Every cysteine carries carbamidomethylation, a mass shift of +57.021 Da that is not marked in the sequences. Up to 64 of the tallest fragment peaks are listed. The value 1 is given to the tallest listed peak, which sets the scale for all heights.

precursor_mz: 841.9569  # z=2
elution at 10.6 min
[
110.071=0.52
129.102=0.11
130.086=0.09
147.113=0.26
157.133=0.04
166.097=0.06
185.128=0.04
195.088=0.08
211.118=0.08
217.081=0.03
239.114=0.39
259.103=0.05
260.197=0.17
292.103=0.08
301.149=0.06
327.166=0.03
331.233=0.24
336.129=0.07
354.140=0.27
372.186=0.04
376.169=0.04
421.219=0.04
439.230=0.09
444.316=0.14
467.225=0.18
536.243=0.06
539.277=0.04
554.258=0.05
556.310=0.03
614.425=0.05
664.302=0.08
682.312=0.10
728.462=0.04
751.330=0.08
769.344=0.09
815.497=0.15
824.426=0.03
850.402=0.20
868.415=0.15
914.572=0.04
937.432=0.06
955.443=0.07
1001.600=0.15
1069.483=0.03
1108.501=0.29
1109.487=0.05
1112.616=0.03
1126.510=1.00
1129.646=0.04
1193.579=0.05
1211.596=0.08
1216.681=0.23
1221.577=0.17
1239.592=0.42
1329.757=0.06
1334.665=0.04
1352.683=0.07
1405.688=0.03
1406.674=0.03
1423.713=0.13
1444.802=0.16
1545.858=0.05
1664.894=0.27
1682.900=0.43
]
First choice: HTDISQSVSNGLIAIK
Estimated confidence: almost certain, 99%
Modified residues: none
Molecular formula: C72H123N21O25
Bonds covered: 15 of 15
Neutral mass: 1681.899 Da
Residues the ladder does not order: none
Ion assignments: 110.07 -> imm. H, 129.10 -> y1-H2O, 130.09 -> y1-NH3, 147.11 -> y1, 157.13 -> internal IA-CO, 185.13 -> internal IA, 211.12 -> a2, 217.08 -> internal TD, 239.11 -> b2, 259.10 -> internal SNG, 260.20 -> y2, 301.15 -> internal VSN, 331.23 -> y3, 336.13 -> b3-H2O, 354.14 -> b3, 372.19 -> internal SNGL, 439.23 -> a4, 444.32 -> y4, 467.23 -> b4, 536.24 -> b5-H2O, 554.26 -> b5, 614.43 -> y6, 664.30 -> b6-H2O, 682.31 -> b6, 728.46 -> y7, 751.33 -> b7-H2O, 769.34 -> b7, 815.50 -> y8, 850.40 -> b8-H2O, 868.42 -> b8, 914.57 -> y9, 937.43 -> b9-H2O, 955.44 -> b9, 1001.60 -> y10, 1069.48 -> b10, 1108.50 -> b11-H2O, 1109.49 -> b11-NH3, 1112.62 -> y11-NH3, 1126.51 -> b11, 1129.65 -> y11, 1211.60 -> a12, 1216.68 -> y12, 1221.58 -> b12-H2O, 1239.59 -> b12, 1329.76 -> y13, 1334.67 -> b13-H2O, 1352.68 -> b13, 1405.69 -> b14-H2O, 1406.67 -> b14-NH3, 1423.71 -> b14, 1444.80 -> y14, 1545.86 -> y15, 1682.90 -> parent

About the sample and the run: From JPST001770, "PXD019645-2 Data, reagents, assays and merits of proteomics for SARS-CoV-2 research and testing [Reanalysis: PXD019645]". The protease here was trypsin. Tandem mass spectra were obtained on Orbitrap Fusion Lumos.